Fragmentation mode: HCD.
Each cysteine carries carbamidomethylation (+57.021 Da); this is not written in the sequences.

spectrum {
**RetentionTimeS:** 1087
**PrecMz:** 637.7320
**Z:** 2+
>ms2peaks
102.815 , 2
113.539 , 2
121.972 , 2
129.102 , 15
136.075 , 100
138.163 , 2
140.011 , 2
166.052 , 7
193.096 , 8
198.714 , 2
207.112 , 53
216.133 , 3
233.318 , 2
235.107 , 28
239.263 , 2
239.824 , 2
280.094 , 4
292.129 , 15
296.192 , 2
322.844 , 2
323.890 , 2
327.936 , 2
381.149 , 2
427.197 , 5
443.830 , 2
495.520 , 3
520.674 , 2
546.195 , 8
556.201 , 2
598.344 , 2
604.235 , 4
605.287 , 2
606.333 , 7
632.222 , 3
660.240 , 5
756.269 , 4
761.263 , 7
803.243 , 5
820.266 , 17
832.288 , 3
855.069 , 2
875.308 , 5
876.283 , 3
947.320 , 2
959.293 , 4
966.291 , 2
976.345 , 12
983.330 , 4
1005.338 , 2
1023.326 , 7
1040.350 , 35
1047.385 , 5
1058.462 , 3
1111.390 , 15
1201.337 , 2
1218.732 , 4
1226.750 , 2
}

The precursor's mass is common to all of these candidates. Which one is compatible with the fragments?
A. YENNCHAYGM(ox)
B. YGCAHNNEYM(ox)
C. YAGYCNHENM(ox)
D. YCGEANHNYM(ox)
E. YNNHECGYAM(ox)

C (YAGYCNHENM(ox)). Matched b and y fragment ions: 3 for A, 3 for B, 12 for C, 4 for D and 4 for E.

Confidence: very high
Annotated peaks: y1 166.052, y2 280.094, y4 546.195, y5 660.240, y6 820.266, y7 983.330, y8 1040.350, y8 2+ 520.674, y9 1111.390, y9 2+ 556.201, b2 235.107, b3 292.129, y6-CH4SO 756.269, y6-NH3 803.243, y7-NH3 966.291, y8-NH3 1023.326, y9-CH4SO 1047.385, a2 207.112, int NHE 381.149, Imm-Y 136.075